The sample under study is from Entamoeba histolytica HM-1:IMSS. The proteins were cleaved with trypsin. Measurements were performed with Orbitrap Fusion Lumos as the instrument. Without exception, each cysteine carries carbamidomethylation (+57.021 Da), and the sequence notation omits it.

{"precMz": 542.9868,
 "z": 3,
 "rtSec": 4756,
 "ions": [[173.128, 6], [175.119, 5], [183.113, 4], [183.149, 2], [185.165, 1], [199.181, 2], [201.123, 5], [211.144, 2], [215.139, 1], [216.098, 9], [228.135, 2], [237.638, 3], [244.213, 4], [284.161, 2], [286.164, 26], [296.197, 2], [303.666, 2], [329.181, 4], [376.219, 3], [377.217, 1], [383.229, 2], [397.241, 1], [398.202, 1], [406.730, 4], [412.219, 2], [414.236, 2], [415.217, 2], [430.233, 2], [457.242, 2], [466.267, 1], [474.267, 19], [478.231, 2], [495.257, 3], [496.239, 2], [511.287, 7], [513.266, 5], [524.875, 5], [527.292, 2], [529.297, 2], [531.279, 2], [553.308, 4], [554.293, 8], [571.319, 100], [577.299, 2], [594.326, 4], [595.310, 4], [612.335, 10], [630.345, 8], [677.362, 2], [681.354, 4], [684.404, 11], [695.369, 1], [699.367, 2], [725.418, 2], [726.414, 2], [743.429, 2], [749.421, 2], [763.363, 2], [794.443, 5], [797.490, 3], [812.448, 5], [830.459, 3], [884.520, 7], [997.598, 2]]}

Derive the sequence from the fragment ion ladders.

Charge 3+ and m/z 542.9868 put the neutral mass of the precursor at 1625.939 Da.

Take water plus a proton (19.018) as the start and read the y series from the C-terminus:
y1 175.119: +156.101 = R
y3 377.217: +202.098 = a mass that would fit T + T
y4 474.267: +97.050 = P
y5 571.319: +97.052 = P
y6 684.404: +113.085 = L/I
y7 797.490: +113.086 = L/I
y8 884.520: +87.030 = S
y9 997.598: +113.078 = L/I
Interval from the last y ion to the full peptide (MH+): 629.35 = residues not identified by this step

Starting from a proton (1.007), the b series reads from the N-terminus:
b2 216.098: +215.091 = possibly N + T, or Q + S (order not shown)
b3 329.181: +113.083 = L/I
b4 430.233: +101.052 = T
b5 531.279: +101.046 = T
b6 630.345: +99.066 = V
b7 743.429: +113.084 = L/I
b8 830.459: +87.030 = S

From these steps alone: [215.091]LTTVLSLLPP[202.098]R. Each L may be isoleucine.

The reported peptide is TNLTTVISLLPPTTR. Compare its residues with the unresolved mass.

215.091 = TN (calculated 215.091)
202.098 = TT (calculated 202.095)
Total: 1625.935 Da calculated, 1625.939 Da from the precursor.

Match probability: 0.99
Matched peaks: [(571.319, "y5+"), (286.164, "y5++"), (474.267, "y4+"), (684.404, "y6+"), (612.335, "b6-H2O+"), (216.098, "b2+"), (630.345, "b6+"), (554.293, "y5-NH3+"), (884.520, "y8+"), (173.128, "internal TV-CO"), (812.448, "b8-H2O+"), (201.123, "internal TV"), (175.119, "y1+"), (513.266, "b5-H2O+"), (553.308, "y5-H2O+"), (329.181, "b3+"), (183.113, "internal TV-H2O"), (237.638, "y4++"), (830.459, "b8+"), (797.490, "y7+"), (183.149, "internal LP-CO"), (743.429, "b7+"), (531.279, "b5+"), (412.219, "b4-H2O+"), (211.144, "internal LP"), (997.598, "y9+"), (457.242, "y4-NH3+"), (430.233, "b4+"), (228.135, "internal NL"), (725.418, "b7-H2O+"), (377.217, "y3+"), (215.139, "internal LT")]